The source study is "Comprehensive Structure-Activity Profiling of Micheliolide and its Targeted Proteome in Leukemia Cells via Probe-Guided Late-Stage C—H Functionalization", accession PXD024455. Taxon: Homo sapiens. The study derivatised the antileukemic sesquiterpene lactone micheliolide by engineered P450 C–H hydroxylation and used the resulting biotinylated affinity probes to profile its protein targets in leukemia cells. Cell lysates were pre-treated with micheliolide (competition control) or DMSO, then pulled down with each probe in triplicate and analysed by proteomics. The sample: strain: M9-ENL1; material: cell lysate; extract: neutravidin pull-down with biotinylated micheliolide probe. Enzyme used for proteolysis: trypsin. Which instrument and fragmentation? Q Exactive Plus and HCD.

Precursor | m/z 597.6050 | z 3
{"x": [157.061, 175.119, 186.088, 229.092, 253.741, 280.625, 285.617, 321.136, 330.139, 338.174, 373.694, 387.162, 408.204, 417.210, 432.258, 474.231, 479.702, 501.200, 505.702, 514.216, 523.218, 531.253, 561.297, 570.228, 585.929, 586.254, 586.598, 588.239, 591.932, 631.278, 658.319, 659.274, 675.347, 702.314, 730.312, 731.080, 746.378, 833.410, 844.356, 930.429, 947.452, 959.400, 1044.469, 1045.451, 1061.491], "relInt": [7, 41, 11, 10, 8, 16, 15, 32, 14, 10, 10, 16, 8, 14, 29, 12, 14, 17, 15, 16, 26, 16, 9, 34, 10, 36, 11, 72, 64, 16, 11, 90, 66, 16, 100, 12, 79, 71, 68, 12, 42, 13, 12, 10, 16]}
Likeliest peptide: RDDNSAANNSANEKER
Probability: 99%
Mods: none; Molecular formula: C67H111N27O31; Error: -0.4 ppm; Explained intensity: 89%; Cleavages seen: 12 of 15; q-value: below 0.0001; Order not shown by the fragments: R1-D3, K14-E15
Peak labels:
- 175.119: y1
- 186.088: int. AN
- 229.092: int. NN
- 285.617: b5-H2O 2+
- 321.136: b6-H2O 2+
- 330.139: b6 2+
- 338.174: y5 2+
- 373.694: y6 2+
- 387.162: b3
- 408.204: y7-H2O 2+
- 417.210: y7 2+
- 432.258: y3
- 474.231: y8 2+
- 479.702: b9 2+
- 501.200: b4
- 514.216: b10-H2O 2+
- 523.218: b10 2+
- 531.253: y9 2+
- 561.297: y4
- 570.228: b5-H2O
- 588.239: b5
- 591.932: precursor-NH3 3+
- 631.278: a6
- 658.319: y5-NH3
- 659.274: b6
- 675.347: y5
- 702.314: a7
- 730.312: b7
- 746.378: y6
- 833.410: y7
- 844.356: b8
- 930.429: y8-NH3
- 947.452: y8
- 1044.469: y9-NH3
- 1061.491: y9